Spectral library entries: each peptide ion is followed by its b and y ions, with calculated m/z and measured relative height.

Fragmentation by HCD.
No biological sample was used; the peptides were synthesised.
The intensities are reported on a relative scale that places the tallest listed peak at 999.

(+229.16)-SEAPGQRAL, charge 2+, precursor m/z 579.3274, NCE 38
841.453,"80" [y8]
799.415,"130" [b6]
712.410,"290" [y7]
671.356,"150" [b5]
641.373,"260" [y6]
614.335,"20" [b4]
544.320,"20" [y5]
517.282,"999" [b3]
513.780,"130" [b8²⁺]
478.262,"629" [b7²⁺]
446.245,"509" [b2]
359.240,"50" [y3]
321.190,"10" [y6²⁺]
317.202,"170" [b1]
203.139,"120" [y2]
132.102,"70" [y1]

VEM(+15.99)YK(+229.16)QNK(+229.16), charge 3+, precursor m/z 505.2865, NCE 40
643.371,"114" [y6²⁺]
618.377,"697" [y3]
569.853,"708" [y5²⁺]
490.319,"770" [y2]
488.321,"843" [y4²⁺]
376.276,"999" [y1]
376.154,"198" [b3]
229.118,"572" [b2]

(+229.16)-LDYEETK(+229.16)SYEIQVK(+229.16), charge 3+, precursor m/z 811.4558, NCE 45
1337.735,"20" [b7]
1095.625,"70" [y7]
1008.593,"50" [y6]
980.477,"130" [b6]
979.512,"80" [b12²⁺]
915.482,"20" [b11²⁺]
879.430,"280" [b5]
858.940,"150" [b10²⁺]
845.529,"50" [y5]
794.419,"70" [b9²⁺]
777.469,"10" [y9²⁺]
750.387,"330" [b4]
716.487,"150" [y4]
712.887,"70" [b8²⁺]
669.371,"50" [b7²⁺]
621.345,"210" [b3]
603.403,"190" [y3]
475.344,"270" [y2]
458.281,"999" [b2]
376.276,"589" [y1]
343.254,"300" [b1]

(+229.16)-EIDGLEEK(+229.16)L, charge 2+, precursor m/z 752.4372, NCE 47
1032.578,"70" [y7]
1015.515,"80" [b7]
917.551,"130" [y6]
886.472,"210" [b6]
757.429,"290" [b5]
747.445,"140" [y4]
644.345,"440" [b4]
618.402,"210" [y3]
587.324,"849" [b3]
489.360,"300" [y2]
472.297,"390" [b2]
459.279,"60" [y6²⁺]
359.213,"999" [b1]
132.102,"30" [y1]

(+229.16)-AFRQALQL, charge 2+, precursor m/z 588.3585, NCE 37
916.557,"247" [b6]
875.510,"161" [y7]
803.473,"129" [b5]
732.435,"43" [b4]
728.441,"54" [y6]
604.377,"204" [b3]
522.811,"999" [b7²⁺]
458.782,"505" [b6²⁺]
448.276,"150" [b2]
444.282,"43" [y4]
402.240,"354" [b5²⁺]
373.245,"21" [y3]
366.721,"172" [b4²⁺]
301.207,"193" [b1]
260.160,"193" [y2]
132.102,"97" [y1]

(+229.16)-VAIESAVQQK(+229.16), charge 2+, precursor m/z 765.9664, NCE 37
1202.694,"350" [y9]
1155.657,"70" [b9]
1131.657,"170" [y8]
1027.599,"200" [b8]
1018.573,"300" [y7]
899.540,"390" [b7]
889.530,"360" [y6]
802.498,"180" [y5]
800.472,"549" [b6]
731.461,"270" [y4]
729.434,"420" [b5]
642.402,"500" [b4]
632.393,"529" [y3]
513.360,"450" [b3]
504.334,"430" [y2]
400.276,"999" [b2]
376.276,"519" [y1]
329.239,"839" [b1]

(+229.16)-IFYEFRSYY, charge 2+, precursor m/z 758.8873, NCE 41
1174.520,"290" [y8]
1027.452,"130" [y7]
929.497,"220" [b5]
864.389,"130" [y6]
782.429,"999" [b4]
735.346,"569" [y5]
653.386,"619" [b3]
588.278,"100" [y4]
543.303,"130" [b6²⁺]
490.323,"859" [b2]
345.145,"100" [y2]
343.254,"789" [b1]
182.081,"130" [y1]

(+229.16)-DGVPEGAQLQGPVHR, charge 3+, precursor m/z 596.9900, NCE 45
1062.580,"10" [y10]
983.500,"30" [b8]
934.522,"20" [y8]
855.441,"70" [b7]
806.463,"90" [y7]
784.404,"230" [b6]
727.382,"110" [b5]
694.376,"40" [y13²⁺]
693.379,"130" [y6]
598.340,"20" [b4]
565.320,"240" [y5]
508.299,"80" [y4]
501.287,"999" [b3]
411.246,"30" [y3]
402.219,"400" [b2]
345.197,"100" [b1]
312.178,"100" [y2]
254.653,"10" [y4²⁺]
175.119,"240" [y1]

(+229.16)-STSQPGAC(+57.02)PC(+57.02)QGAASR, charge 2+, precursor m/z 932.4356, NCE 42
1446.621,"60" [y14]
1359.589,"50" [y13]
1231.531,"849" [y12]
1134.478,"130" [y11]
1077.456,"100" [y10]
1018.482,"280" [b8]
1006.419,"130" [y9]
858.452,"260" [b7]
846.389,"440" [y8]
787.415,"230" [b6]
749.336,"70" [y7]
633.341,"999" [b4]
589.305,"130" [y6]
505.282,"679" [b3]
461.247,"250" [y5]
418.250,"450" [b2]
404.225,"70" [y4]
333.188,"110" [y3]
317.202,"529" [b1]
262.151,"70" [y2]
175.119,"340" [y1]